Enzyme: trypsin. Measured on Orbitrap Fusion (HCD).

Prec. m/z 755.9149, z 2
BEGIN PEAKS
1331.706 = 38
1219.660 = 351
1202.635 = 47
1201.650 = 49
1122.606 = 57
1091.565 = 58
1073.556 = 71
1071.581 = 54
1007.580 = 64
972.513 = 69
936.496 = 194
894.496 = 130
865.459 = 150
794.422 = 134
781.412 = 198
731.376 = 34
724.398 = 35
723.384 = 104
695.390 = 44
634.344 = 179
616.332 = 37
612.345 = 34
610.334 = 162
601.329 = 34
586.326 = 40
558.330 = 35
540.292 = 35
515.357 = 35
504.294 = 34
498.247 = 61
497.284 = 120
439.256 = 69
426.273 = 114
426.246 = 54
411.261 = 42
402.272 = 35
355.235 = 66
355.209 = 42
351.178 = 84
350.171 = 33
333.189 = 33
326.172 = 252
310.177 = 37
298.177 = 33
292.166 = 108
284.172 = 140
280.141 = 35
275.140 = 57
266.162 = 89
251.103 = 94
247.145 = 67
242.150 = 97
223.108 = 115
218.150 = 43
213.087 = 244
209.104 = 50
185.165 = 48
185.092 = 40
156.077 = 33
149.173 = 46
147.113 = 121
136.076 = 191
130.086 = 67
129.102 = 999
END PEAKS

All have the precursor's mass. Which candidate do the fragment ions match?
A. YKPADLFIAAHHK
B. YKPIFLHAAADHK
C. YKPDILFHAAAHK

C, namely YKPDILFHAAAHK.

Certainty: near certain, 99%
Labelled peaks:
* 129.102 = y1-H2O+
* 130.086 = y1-NH3+
* 136.076 = Y immonium
* 147.113 = y1+
* 266.162 = y2-H2O+
* 275.140 = b2-NH3+
* 280.141 = internal HAA
* 284.172 = y2+
* 292.166 = b2+
* 326.172 = internal PDI
* 351.178 = internal HAAA
* 355.209 = y3+
* 426.246 = y4+
* 439.256 = internal PDIL
* 497.284 = y5+
* 504.294 = y9++
* 586.326 = internal PDILF
* 601.329 = y11-H2O++
* 610.334 = y11++
* 634.344 = y6+
* 723.384 = internal PDILFH
* 781.412 = y7+
* 894.496 = y8+
* 1007.580 = y9+
* 1122.606 = y10+
* 1201.650 = y11-H2O+
* 1202.635 = y11-NH3+
* 1219.660 = y11+